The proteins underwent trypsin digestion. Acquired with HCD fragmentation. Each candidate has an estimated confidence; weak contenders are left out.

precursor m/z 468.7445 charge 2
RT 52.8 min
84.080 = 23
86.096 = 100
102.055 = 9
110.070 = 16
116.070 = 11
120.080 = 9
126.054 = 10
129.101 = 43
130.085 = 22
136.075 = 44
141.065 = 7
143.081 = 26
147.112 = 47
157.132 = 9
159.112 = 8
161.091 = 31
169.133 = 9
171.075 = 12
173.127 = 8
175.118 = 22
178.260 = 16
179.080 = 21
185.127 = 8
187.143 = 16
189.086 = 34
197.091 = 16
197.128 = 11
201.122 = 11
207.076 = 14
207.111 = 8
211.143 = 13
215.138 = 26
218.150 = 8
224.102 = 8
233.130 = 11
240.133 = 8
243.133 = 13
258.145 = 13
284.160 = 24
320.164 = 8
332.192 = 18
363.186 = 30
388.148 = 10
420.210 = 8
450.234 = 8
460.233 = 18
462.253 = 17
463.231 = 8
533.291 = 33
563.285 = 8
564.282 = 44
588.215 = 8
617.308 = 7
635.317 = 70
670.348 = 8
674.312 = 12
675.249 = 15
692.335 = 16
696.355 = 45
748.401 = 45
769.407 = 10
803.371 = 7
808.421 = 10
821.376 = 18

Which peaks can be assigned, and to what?
147.11 = y1, 218.15 = y2, 332.19 = y3, 463.23 = y4, 564.28 = y5, 635.32 = y6, 748.40 = y7, 189.09 = b2, 129.10 = y1-H2O, 130.09 = y1-NH3, 201.12 = y2-NH3, 617.31 = y6-H2O, 171.08 = b2-H2O, 284.16 = b3-H2O, 161.09 = a2, 460.23 = precursor-NH3²⁺, 157.13 = internal-LA-CO, 185.13 = internal-LA, 187.14 = internal-TL-CO, 197.13 = internal-TL-H2O, 215.14 = internal-TL, 84.08 = imm(K-NH3), 86.10 = imm(L/I)

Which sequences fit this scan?
* STLATMNAK, 0.99

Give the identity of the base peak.
The ion imm(L/I) accounts for m/z 86.096: the immonium ion of leucine or isoleucine.

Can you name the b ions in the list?
b2.